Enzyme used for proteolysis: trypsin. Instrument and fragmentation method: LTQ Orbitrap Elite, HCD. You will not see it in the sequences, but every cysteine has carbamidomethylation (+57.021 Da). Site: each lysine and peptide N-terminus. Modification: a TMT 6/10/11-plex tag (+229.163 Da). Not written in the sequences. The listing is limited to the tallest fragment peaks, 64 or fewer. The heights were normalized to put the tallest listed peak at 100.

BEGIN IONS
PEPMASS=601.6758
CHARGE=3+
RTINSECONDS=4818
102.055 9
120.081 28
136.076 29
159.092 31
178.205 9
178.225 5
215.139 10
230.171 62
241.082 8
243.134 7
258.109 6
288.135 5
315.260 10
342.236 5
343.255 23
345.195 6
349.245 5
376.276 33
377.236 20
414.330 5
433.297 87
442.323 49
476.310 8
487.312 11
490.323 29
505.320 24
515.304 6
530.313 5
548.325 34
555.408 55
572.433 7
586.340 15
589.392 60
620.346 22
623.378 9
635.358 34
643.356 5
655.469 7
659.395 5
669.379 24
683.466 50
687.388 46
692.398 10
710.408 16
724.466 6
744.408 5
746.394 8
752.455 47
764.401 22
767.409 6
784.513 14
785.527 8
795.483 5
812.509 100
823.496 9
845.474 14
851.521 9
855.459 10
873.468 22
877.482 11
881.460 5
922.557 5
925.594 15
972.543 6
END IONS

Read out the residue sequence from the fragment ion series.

The precursor ion (m/z 601.6758, charge 3+) has a neutral mass of 1802.006 Da.

y ladder from the C-terminus, baseline water + proton = 19.018:
y1 376.276: +357.258 = K(+229.16)
y2 505.320: +129.044 = E
y3 620.346: +115.026 = D
y4 767.409: +147.063 = F
y5 881.460: +114.051 = N
Delta (MH+ - last y): 921.55 = residues not identified by this step

b-ion series, N-terminus onward, starting at 1.007 (a proton):
b1 377.236: +376.229 = F with the terminal +229.16
b2 490.323: +113.087 = L/I
b3 589.392: +99.069 = V
b4 752.455: +163.063 = Y
b5 851.521: +99.066 = V
b6 922.557: +71.036 = A

The peptide assignment is FLVYVANFDEK, for which the calculated mass is 1802.002 Da. The masses do not tell L from I, so that choice is not read from the ladders.

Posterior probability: 99%
Matched peaks: imm. E 102.06, imm. F 120.08, imm. Y 136.08, whole tag 230.17, a1 349.25, y1 376.28, b1 377.24, y2-H2O 487.31, b2 490.32, y2 505.32, b3 589.39, y3 620.35, b4 752.46, y4 767.41, b5 851.52, y5 881.46, b6 922.56